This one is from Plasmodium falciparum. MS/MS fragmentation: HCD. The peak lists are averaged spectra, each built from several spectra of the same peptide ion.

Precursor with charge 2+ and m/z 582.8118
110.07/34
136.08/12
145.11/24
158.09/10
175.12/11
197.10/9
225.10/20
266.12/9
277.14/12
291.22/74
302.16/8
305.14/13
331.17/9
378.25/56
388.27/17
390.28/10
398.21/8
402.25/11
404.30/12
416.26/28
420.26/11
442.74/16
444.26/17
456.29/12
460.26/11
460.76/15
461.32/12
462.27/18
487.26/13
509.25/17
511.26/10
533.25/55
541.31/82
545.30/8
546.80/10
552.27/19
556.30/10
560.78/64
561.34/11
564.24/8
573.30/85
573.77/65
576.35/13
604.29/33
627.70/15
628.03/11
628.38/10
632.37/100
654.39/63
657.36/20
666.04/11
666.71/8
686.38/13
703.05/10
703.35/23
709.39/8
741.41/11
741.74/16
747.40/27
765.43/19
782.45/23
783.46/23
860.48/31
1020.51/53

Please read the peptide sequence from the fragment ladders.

From precursor m/z 582.8118 and charge 2+, the neutral mass comes to 1163.609 Da.

Reading from the C-terminal end, the y series starts at water plus a proton (19.018):
y1 175.12: +156.10 = R
y? 462.27: +287.15 = possibly M + R
y? 561.34: +99.07 = V
y? 632.37: +71.03 = A
y? 747.40: +115.03 = D
y? 860.48: +113.08 = L/I
From: last y ion; to: whole peptide (MH+); difference: 304.14 = possibly C + G, after taking off the terminal +144.10

b ions read from the N-terminal end; the starting point is a proton (1.007):
b? 305.14: +304.13 = possibly C + G, after taking off the terminal +144.10
b? 533.25: +228.11 = possibly D + L/I, or E + V, or M + P
b? 604.29: +71.04 = A
b? 703.35: +99.06 = V

Partial sequence: [gap 304.13]LDAV[gap 287.15]R. L = Leu or Ile.

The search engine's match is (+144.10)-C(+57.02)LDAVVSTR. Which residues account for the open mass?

The gap of 304.13 is (+144.10)-C(+57.02), calculated 304.133.
The gap of 287.15 is VST, calculated 287.148.
The whole peptide comes to 1163.609 Da, against 1163.609 measured.

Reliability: 99%
Fragment assignments:
  632.37 y6
  533.25 b3
  604.29 b4
  860.48 y8
  747.40 y7
  145.11 cleaved tag
  703.35 b5
  462.27 y4
  444.26 y4-H2O
  305.14 b1
  277.14 a1
  175.12 y1
  561.34 y5
  158.09 y1-NH3